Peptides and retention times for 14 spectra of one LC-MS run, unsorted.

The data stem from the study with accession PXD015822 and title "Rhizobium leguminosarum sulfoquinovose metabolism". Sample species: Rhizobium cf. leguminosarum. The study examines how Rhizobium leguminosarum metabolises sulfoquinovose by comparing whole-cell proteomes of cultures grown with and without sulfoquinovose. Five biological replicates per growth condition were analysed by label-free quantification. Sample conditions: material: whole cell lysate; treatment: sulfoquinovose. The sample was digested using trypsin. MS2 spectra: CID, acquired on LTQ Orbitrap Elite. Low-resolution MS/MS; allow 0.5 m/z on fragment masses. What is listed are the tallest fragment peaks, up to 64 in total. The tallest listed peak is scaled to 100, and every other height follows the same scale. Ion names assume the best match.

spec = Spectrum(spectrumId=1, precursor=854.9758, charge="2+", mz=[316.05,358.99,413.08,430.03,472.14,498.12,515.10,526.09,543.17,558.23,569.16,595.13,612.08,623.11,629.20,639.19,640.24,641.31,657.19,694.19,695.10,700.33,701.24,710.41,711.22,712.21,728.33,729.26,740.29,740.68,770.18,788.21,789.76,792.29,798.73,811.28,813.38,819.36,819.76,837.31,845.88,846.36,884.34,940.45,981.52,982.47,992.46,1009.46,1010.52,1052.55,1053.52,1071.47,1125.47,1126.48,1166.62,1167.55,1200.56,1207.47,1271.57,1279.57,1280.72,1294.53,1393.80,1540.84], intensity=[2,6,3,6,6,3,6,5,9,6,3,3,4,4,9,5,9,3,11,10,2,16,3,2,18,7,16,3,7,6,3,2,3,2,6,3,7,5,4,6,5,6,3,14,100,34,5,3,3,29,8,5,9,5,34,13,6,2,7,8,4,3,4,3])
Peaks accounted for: 558.23 y6; 700.33 y8 +AA; 813.38 y9 +I; 884.34 y10 +A; 981.52 y11 +P; 1052.55 y12 +A; 1166.62 y13 +N; 1540.84 y16 +FNL; 819.36 y17^2+ +P; 316.05 b3 +APF; 543.17 b5 +NL; 657.19 b6 +N; 728.33 b7 +A; 1009.46 b10 +PAI; 413.08 b4-NH3; 526.09 b5-NH3; 639.19 b6-H2O; 640.24 b6-NH3; 710.41 b7-H2O; 711.22 b7-NH3; 992.46 b10-NH3; 515.10 a5; 629.20 y7 or a6; 1279.57 b14 or y14; 845.88 prec-H2O^2+; 641.31 b6-NH3 isotope; 701.24 y8 isotope; 712.21 b7-NH3 isotope; 729.26 b7 isotope; 982.47 y11 isotope; 1053.52 y12 isotope; 1167.55 y13 isotope
Suggested sequence: APFNLNAPAIAAGAAAIR
How sure: 99%
Lower-ranked matches: none close
Eluted at 84.4 min

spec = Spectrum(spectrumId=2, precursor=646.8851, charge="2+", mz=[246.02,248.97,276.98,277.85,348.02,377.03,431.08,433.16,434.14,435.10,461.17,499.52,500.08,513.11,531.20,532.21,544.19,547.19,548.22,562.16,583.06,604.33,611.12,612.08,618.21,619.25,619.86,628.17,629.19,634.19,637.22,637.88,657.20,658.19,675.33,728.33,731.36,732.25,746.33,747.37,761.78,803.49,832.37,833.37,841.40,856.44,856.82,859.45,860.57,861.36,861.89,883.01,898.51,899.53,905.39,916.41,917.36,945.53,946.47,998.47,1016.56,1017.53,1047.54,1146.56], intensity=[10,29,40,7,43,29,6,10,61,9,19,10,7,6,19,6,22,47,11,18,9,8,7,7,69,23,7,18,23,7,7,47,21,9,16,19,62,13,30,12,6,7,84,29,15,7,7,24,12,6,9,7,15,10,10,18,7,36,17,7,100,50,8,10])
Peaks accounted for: 246.02 y2 +VK; 377.03 y3 +M; 434.14 y4 +G; 547.19 y5 +I; 618.21 y6 +A; 731.36 y7 +L; 832.37 y8 +T; 945.53 y9 +L; 1016.56 y10 +A; 276.98 b2 +LY; 348.02 b3 +A; 461.17 b4 +L; 562.16 b5 +T; 675.33 b6 +L; 746.33 b7 +A; 859.45 b8 +I; 916.41 b9 +G; 1047.54 b10 +M; 1146.56 b11 +V; 998.47 y10-H2O; 544.19 b5-H2O; 657.20 b6-H2O; 728.33 b7-H2O; 841.40 b8-H2O; 898.51 b9-H2O; 248.97 a2; 433.16 a4; 637.88 prec-H2O^2+; 435.10 y4 isotope; 548.22 y5 isotope; 619.25 y6 isotope; 658.19 b6-H2O isotope; 732.25 y7 isotope; 747.37 b7 isotope; 833.37 y8 isotope; 860.57 b8 isotope; 899.53 b9-H2O isotope; 917.36 b9 isotope; 946.47 y9 isotope; 1017.53 y10 isotope
Suggested sequence: LYALTLAIGMVK
How sure: 99%
Lower-ranked matches: none close
Eluted at 98.2 min

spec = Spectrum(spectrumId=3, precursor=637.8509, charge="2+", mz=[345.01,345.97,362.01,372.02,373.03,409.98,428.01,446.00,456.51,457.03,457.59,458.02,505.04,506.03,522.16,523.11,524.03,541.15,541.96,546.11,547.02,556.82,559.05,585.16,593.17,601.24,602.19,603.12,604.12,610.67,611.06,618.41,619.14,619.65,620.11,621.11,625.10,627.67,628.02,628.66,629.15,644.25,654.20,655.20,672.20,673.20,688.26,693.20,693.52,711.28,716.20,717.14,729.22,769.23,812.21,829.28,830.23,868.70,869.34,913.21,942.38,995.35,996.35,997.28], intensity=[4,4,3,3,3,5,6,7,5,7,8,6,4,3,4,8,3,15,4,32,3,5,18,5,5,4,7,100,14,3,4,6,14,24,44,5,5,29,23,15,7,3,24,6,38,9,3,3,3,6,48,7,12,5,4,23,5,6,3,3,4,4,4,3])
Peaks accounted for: 362.01 y4; 546.11 y6 +PS; 603.12 y7 +G; 716.20 y8 +L; 829.28 y9 +I; 446.00 b5; 559.05 b6 +I; 672.20 b7 +L; 729.22 b8 +G; 345.01 y4-NH3; 585.16 y7-H2O; 428.01 b5-H2O; 541.15 b6-H2O; 654.20 b7-H2O; 711.28 b8-H2O; 644.25 a7; 541.96 b6-H2O isotope; 547.02 y6 isotope; 604.12 y7 isotope; 655.20 b7-H2O isotope; 673.20 b7 isotope; 717.14 y8 isotope; 830.23 y9 isotope
Suggested sequence: GSSTLILGPSGTGK
How sure: 99%
Lower-ranked matches: none close
Eluted at 39.5 min

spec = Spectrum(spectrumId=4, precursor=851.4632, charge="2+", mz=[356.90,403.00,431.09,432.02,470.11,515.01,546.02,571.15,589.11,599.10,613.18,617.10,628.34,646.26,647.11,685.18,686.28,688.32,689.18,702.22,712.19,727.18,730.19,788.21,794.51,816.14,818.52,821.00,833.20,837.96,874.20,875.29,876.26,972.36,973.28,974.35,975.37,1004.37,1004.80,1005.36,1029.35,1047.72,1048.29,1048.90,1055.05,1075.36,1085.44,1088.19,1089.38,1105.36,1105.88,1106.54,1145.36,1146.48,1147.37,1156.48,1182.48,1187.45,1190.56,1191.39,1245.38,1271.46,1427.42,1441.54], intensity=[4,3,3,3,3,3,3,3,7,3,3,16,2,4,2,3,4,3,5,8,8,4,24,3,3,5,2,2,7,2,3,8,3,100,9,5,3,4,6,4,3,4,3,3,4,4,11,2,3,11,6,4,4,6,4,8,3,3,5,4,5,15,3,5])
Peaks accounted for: 689.18 y6; 875.29 y8 +GE; 972.36 y9 +P; 1085.44 y10 +L; 1156.48 y11 +A; 1271.46 y12 +D; 1441.54 y14 +GI; 431.09 b4; 546.02 b5 +D; 617.10 b6 +A; 730.19 b7 +L; 599.10 b6-H2O; 712.19 b7-H2O; 403.00 a4; 589.11 a6; 702.22 a7; 876.26 y8 isotope; 973.28 y9 isotope
Suggested sequence: FIGIDALPGEGVTWVK
How sure: 99%
Lower-ranked matches: none close
Eluted at 97.6 min

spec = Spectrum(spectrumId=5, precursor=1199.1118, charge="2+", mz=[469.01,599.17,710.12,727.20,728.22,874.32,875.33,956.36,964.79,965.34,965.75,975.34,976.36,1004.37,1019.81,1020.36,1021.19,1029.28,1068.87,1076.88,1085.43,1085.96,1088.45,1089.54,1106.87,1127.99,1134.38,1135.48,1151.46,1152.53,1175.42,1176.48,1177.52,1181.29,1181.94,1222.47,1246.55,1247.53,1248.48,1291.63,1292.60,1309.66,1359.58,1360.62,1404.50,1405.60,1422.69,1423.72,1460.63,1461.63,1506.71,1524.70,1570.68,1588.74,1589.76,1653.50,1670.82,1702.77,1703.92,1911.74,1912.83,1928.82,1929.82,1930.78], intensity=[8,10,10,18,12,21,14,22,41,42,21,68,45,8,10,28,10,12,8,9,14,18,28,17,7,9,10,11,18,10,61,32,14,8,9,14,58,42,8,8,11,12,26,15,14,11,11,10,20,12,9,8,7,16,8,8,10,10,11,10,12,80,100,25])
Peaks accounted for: 599.17 y4; 727.20 y5 +Q; 874.32 y6 +F; 975.34 y7 +T; 1088.45 y8 +I; 1175.42 y9 +S; 1246.55 y10 +A; 1359.58 y11 +L; 1460.63 y12 +T; 1588.74 y13 +Q; 1702.77 y14 +N; 1928.82 y16 +PE; 965.34 y16^2+; 1085.96 y18^2+ +IQ; 1151.46 b10; 1222.47 b11 +A; 1309.66 b12 +S; 1422.69 b13 +I; 1670.82 b15 +TF; 710.12 y5-NH3; 1570.68 y13-H2O; 1911.74 y16-NH3; 1020.36 b9-H2O; 1134.38 b10-NH3; 1291.63 b12-H2O; 1292.60 b12-NH3; 1506.71 b14-NH3; 875.33 y6 isotope; 976.36 y7 isotope; 1021.19 b9-H2O isotope; 1089.54 y8 isotope; 1152.53 b10 isotope; 1176.48 y9 isotope; 1247.53 y10 isotope; 1360.62 y11 isotope; 1423.72 b13 isotope; 1461.63 y12 isotope; 1589.76 y13 isotope; 1703.92 y14 isotope; 1929.82 y16 isotope
Suggested sequence: VQIQPENQTLASITFQNYFR
How sure: 99%
Lower-ranked matches: none close
Eluted at 96.3 min

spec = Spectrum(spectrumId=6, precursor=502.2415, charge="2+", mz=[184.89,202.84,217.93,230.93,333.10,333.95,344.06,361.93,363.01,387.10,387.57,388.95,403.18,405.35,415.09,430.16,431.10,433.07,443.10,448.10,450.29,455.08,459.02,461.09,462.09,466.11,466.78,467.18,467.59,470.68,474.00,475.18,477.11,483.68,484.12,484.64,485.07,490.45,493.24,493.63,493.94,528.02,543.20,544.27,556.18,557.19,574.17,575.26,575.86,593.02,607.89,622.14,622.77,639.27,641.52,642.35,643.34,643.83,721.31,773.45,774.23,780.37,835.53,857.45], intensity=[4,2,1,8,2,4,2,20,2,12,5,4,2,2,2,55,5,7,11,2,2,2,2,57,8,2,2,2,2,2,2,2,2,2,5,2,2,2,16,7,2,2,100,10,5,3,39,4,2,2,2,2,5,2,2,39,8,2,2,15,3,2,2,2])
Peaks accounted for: 430.16 y4; 543.20 y5 +I; 642.35 y6 +V; 773.45 y7 +M; 387.10 y7^2+; 230.93 b2 +DD; 361.93 b3 +M; 461.09 b4 +V; 574.17 b5 +I; 857.45 b8 +PDA; 344.06 b3-H2O; 443.10 b4-H2O; 556.18 b5-H2O; 333.95 a3; 433.07 a4; 493.24 prec-H2O^2+; 363.01 b3 isotope; 431.10 y4 isotope; 462.09 b4 isotope; 544.27 y5 isotope; 575.26 b5 isotope; 643.34 y6 isotope
Suggested sequence: DDMVIPDAK
How sure: 99%
Lower-ranked matches: none close
Eluted at 42.0 min

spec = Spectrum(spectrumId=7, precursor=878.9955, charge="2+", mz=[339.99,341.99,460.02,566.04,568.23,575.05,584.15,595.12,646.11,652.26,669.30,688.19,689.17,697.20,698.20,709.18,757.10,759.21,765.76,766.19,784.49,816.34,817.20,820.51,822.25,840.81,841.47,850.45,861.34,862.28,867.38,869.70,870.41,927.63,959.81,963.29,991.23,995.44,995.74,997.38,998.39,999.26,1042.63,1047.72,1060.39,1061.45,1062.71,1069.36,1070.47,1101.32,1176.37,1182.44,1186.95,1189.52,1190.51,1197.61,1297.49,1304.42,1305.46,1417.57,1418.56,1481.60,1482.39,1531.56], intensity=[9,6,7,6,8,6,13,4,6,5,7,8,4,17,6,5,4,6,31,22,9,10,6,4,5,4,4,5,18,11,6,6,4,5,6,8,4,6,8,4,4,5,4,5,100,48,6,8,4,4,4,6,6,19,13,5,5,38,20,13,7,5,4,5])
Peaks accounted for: 460.02 y4; 575.05 y5 +D; 688.19 y6 +L; 759.21 y7 +A; 816.34 y8 +G; 963.29 y9 +F; 1060.39 y10 +P; 1189.52 y11 +E; 595.12 y11^2+; 1304.42 y12 +D; 1417.57 y13 +L; 709.18 y13^2+; 765.76 y14^2+ +L; 822.25 y15^2+ +L; 339.99 b3 +ILL; 568.23 b5 +LD; 697.20 b6 +E; 998.39 b9 +PFG; 1069.36 b10 +A; 1182.44 b11 +L; 1297.49 b12 +D; 1481.60 b14 +AL; 669.30 a6; 689.17 y6 isotope; 698.20 b6 isotope; 817.20 y8 isotope; 1061.45 y10 isotope; 1070.47 b10 isotope; 1190.51 y11 isotope; 1305.46 y12 isotope; 1418.56 y13 isotope
Suggested sequence: ILLLDEPFGALDALTR
How sure: 99%
Lower-ranked matches: none close
Eluted at 113.6 min

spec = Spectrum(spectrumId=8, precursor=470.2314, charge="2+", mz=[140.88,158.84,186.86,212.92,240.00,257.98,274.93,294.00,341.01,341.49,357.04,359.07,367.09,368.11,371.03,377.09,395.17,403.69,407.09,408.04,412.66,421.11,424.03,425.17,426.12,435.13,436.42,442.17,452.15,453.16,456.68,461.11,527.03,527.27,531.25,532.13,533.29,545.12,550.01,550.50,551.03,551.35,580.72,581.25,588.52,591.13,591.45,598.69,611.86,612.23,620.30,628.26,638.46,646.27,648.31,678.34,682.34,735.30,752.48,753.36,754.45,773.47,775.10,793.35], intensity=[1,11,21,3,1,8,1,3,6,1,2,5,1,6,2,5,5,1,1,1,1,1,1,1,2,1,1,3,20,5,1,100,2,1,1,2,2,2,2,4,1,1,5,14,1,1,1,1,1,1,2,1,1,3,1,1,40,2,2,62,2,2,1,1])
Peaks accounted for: 294.00 y2 +FK; 395.17 y3 +T; 581.25 y4 +W; 682.34 y5 +T; 753.36 y6 +A; 186.86 b2 +DA; 257.98 b3 +A; 359.07 b4 +T; 646.27 b6 +WT; 368.11 y6-H2O^2+; 341.01 b4-H2O; 461.11 prec-H2O^2+; 754.45 y6 isotope
Suggested sequence: DAATWTFK
How sure: 99%
Lower-ranked matches: none close
Eluted at 48.6 min

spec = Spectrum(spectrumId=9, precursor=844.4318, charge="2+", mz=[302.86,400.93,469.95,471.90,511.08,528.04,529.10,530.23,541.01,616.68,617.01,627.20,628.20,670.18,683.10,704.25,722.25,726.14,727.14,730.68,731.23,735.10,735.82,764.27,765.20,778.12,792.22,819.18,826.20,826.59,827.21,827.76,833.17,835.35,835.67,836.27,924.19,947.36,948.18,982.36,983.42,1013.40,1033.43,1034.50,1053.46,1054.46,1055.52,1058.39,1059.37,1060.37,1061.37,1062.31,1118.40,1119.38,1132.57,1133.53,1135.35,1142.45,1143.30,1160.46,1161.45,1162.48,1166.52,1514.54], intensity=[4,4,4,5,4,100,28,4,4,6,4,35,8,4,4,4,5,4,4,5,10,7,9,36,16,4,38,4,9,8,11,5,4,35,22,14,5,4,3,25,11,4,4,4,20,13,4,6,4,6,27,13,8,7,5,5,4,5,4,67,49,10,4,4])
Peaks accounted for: 528.04 y4; 627.20 y5 +V; 764.27 y6 +H; 982.36 y8 +FA; 1053.46 y9 +A; 1166.52 y10 +L; 735.82 y13^2+ +SES; 924.19 b9; 1061.37 b10 +H; 1160.46 b11 +V; 511.08 y4-NH3; 1142.45 b11-H2O; 1033.43 a10; 529.10 y4 isotope; 628.20 y5 isotope; 765.20 y6 isotope; 983.42 y8 isotope; 1054.46 y9 isotope; 1062.31 b10 isotope; 1143.30 b11-H2O isotope; 1161.45 b11 isotope
Suggested sequence: FASESLAFAHVPQQR
How sure: 99%
Lower-ranked matches: none close
Eluted at 49.4 min

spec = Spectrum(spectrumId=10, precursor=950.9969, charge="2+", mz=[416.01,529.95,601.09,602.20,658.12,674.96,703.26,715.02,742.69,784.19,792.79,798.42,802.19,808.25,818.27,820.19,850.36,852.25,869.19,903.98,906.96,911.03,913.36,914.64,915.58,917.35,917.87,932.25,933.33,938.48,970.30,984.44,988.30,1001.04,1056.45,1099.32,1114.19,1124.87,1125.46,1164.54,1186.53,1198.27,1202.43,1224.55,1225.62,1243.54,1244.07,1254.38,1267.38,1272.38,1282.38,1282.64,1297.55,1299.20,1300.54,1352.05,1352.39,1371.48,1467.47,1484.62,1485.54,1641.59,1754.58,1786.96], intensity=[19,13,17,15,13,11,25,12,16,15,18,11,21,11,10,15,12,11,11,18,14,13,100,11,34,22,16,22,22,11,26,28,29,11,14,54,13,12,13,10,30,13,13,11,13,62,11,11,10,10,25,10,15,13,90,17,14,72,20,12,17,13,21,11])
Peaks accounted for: 416.01 y4; 602.20 y5 +W; 703.26 y6 +T; 913.36 y8 +PL; 984.44 y9 +A; 1099.32 y10 +D; 1186.53 y11 +S; 1243.54 y12 +G; 1300.54 y13 +G; 1371.48 y14 +A; 1484.62 y15 +L; 742.69 y15^2+; 808.25 y16^2+ +M; 915.58 y18^2+ +DV; 601.09 b6; 658.12 b7 +G; 802.19 b9 +GS; 917.35 b10 +D; 988.30 b11 +A; 1485.54 b15; 1641.59 b17 +GV; 798.42 y7-H2O; 784.19 b9-H2O; 970.30 b11-H2O; 1467.47 b15-H2O
Suggested sequence: ADVMLAGGSDAPLTWGVLK
How sure: 99%
Lower-ranked matches: none close
Eluted at 96.0 min

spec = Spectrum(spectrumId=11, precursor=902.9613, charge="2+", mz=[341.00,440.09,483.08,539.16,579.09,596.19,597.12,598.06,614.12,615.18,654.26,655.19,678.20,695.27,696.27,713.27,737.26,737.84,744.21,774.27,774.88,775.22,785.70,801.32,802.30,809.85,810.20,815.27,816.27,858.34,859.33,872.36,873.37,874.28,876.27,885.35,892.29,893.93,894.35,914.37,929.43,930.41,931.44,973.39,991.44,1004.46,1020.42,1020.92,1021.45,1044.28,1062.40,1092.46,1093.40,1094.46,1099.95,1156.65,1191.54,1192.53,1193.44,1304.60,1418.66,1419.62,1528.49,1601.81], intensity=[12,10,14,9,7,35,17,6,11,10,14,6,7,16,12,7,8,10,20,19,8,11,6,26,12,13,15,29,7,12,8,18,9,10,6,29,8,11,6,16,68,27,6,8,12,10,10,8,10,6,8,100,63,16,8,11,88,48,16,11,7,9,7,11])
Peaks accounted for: 341.00 y3 +HGK; 440.09 y4 +V; 539.16 y5 +V; 654.26 y6 +D; 801.32 y7 +F; 872.36 y8 +A; 929.43 y9 +G; 1092.46 y10 +Y; 1191.54 y11 +V; 1304.60 y12 +I; 1418.66 y13 +N; 774.27 y14^2+ +E; 809.85 y15^2+ +A; 614.12 b6; 713.27 b7 +V; 876.27 b8 +Y; 1004.46 b10 +GA; 1601.81 b15; 483.08 b5-H2O; 695.27 b7-H2O; 858.34 b8-H2O; 596.19 b6-H2O or y11^2+; 893.93 prec-H2O^2+; 655.19 y6 isotope; 802.30 y7 isotope; 873.37 y8 isotope; 930.41 y9 isotope; 1093.40 y10 isotope; 1192.53 y11 isotope
Suggested sequence: SVAENIVYGAFDVVHGK
How sure: 99%
Lower-ranked matches: none close
Eluted at 84.0 min

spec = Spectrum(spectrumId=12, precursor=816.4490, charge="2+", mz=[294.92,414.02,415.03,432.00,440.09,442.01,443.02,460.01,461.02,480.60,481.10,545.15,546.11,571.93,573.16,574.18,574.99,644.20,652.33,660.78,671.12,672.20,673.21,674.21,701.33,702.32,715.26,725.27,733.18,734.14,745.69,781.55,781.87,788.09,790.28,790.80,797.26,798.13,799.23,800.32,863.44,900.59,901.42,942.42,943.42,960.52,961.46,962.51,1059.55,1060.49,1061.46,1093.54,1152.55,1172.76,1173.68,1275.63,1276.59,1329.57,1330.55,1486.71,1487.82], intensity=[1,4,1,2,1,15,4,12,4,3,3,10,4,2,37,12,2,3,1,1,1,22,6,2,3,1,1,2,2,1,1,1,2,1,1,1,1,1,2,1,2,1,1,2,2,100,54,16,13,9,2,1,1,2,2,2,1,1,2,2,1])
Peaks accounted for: 652.33 y6; 960.52 y9 +PPN; 480.60 y9^2+; 1059.55 y10 +V; 460.01 b5; 573.16 b6 +I; 672.20 b7 +V; 1329.57 b13; 442.01 b5-H2O; 432.00 a5; 545.15 a6; 644.20 a7; 461.02 b5 isotope; 574.18 b6 isotope; 673.21 b7 isotope; 961.46 y9 isotope; 1060.49 y10 isotope
Suggested sequence: [Gln->pyro-Glu]-QGGSFIVPPNLVHGVK
How sure: 99%
Lower-ranked matches: none close
Eluted at 79.3 min

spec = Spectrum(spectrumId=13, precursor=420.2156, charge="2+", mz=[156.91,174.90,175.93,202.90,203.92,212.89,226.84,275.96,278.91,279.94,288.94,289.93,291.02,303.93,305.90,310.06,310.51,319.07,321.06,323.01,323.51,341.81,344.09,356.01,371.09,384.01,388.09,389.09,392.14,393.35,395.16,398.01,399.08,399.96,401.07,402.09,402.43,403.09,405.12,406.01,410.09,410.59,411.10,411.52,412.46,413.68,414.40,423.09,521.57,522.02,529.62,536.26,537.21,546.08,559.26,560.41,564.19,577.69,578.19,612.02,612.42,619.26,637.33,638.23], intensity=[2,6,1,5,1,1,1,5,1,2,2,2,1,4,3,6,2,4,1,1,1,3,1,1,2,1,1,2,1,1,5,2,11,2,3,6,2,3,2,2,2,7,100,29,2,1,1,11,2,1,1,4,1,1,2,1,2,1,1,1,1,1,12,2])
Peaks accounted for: 423.09 y3 +FTR; 637.33 y5 +TL; 319.07 y5^2+; 202.90 b2 +SD; 303.93 b3 +T; 156.91 y1-H2O; 405.12 y3-H2O; 399.08 b4-H2O; 411.10 prec-H2O^2+; 399.96 b4-H2O isotope; 638.23 y5 isotope
Suggested sequence: SDTLFTR
How sure: 95%
Lower-ranked matches: none close
Eluted at 31.4 min

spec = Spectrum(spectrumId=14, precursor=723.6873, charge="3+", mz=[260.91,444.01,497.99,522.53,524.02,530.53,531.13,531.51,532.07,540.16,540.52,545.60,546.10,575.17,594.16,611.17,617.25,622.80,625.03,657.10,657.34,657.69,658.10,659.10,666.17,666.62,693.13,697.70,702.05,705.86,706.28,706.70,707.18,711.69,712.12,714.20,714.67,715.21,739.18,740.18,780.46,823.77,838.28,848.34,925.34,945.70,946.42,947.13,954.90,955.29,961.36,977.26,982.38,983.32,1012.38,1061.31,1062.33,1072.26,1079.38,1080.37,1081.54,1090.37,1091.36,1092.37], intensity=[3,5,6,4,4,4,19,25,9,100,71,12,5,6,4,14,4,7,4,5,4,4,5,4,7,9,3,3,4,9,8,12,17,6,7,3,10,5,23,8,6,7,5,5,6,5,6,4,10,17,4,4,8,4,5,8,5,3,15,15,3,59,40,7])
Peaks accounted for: 611.17 y5; 739.18 y6 +Q; 838.28 y7 +V; 925.34 y8 +S; 982.38 y9 +G; 1079.38 y10 +P; 540.16 y10^2+; 697.70 y13^2+ +DAE; 955.29 y17^2+; 961.36 b8; 1090.37 b9 +E; 545.60 b9^2+; 622.80 b11^2+ +PG; 666.62 b12^2+ +S; 531.13 y10-H2O^2+; 706.70 b13-H2O^2+; 740.18 y6 isotope; 983.32 y9 isotope; 1091.36 b9 isotope
Suggested sequence: LFIYHTDAEPGSVQSETFK
How sure: 99%
Lower-ranked matches: none close
Eluted at 58.2 min